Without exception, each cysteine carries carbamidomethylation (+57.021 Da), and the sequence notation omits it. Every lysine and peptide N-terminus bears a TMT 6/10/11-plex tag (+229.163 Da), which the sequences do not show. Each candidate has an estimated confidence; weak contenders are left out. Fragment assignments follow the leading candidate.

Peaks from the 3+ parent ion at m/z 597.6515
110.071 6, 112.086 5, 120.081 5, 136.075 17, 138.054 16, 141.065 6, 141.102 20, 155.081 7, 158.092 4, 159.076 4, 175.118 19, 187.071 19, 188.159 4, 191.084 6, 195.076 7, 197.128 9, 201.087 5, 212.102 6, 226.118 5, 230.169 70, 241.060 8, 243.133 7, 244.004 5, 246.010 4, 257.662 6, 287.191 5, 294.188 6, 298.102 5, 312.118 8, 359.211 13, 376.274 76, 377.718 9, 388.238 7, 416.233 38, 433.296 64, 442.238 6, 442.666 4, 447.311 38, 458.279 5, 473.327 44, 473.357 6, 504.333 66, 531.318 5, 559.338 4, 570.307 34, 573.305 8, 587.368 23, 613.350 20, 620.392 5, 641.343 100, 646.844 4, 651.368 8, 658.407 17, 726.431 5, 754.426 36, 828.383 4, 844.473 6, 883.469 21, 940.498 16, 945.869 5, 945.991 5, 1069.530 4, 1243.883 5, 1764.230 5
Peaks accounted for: b5+ 641.343, y1+ 376.274, tag ion 230.169, y3+ 504.333, y2+ 433.296, b2+ 416.233, b6+ 754.426, b4+ 570.307, y4-CH4SO+ 587.368, b7+ 883.469, a5+ 613.350, EG internal 187.071, y5-CH4SO+ 658.407, b8+ 940.498, y4+ 651.368, a2+ 388.238, PG internal 155.081, LE internal 243.133, y7-CH4SO+ 844.473, PGA internal 226.118, a6+ 726.431, b1+ 287.191, EA internal 201.087, EG-CO internal 159.076, b9+ 1069.530
ID: GEPGALEGEAM[Oxidation]AGK - 99%
PTMs: oxidation on M11
Molecular formula: C70[13C]8H129N17[15N]2O26S
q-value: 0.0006
Protein: Putative sphingomylinase (SM, Q0ZAI8)
Protein positions: 100-113
Taxon: Chlamydomonas reinhardtii
Neutral mass: 1789.933 Da
Stretches of unproven order: P3-G4

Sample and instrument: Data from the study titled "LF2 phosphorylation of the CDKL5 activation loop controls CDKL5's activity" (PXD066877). Derived from Chlamydomonas reinhardtii. Flagella proteins separated by SDS-PAGE, in-gel trypsin digestion, TMT 6-plex labelling, high-pH reversed-phase fractionation (8 fractions) or Fe-NTA phosphopeptide enrichment; nanoLC C18 on Q Exactive Plus or Orbitrap Fusion. The sample: method: TMT 6-plex, Q Exactive Plus. Proteolytic enzyme: trypsin. Fragmentation by HCD.